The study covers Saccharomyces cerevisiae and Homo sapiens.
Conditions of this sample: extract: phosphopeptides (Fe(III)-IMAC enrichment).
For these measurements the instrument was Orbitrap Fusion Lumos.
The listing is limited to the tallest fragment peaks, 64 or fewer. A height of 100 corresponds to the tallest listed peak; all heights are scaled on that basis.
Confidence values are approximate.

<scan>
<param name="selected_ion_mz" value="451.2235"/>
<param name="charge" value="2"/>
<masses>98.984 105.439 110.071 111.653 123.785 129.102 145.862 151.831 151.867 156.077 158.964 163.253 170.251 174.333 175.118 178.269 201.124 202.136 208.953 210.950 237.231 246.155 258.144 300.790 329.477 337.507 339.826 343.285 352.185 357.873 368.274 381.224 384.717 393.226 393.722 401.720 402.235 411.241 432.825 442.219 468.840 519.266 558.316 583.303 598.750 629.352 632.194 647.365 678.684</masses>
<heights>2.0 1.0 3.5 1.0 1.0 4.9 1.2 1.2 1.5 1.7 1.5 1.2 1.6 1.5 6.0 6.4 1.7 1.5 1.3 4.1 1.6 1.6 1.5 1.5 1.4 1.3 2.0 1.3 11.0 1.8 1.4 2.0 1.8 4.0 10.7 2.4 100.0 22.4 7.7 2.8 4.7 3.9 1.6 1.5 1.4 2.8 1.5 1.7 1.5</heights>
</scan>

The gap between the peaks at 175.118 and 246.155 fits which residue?
Gap of 71.037 observed, consistent with residue mass 71.037 for alanine (A).

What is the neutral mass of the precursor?
Computed: 900.432 Da. Method: (m/z − 1.00728) × 2.

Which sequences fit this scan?
KRGS[+79.9663]FAR (firm)

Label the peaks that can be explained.
402.24,precursor-98^2+
411.24,b4-98
175.12,y1
393.23,y3
519.27,y5-98
629.35,b6-98
442.22,precursor-18^2+
246.16,y2
558.32,b5-98

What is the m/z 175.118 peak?
The ion observed at m/z 175.118 is y1. It represents the last residue (R), charge 1+.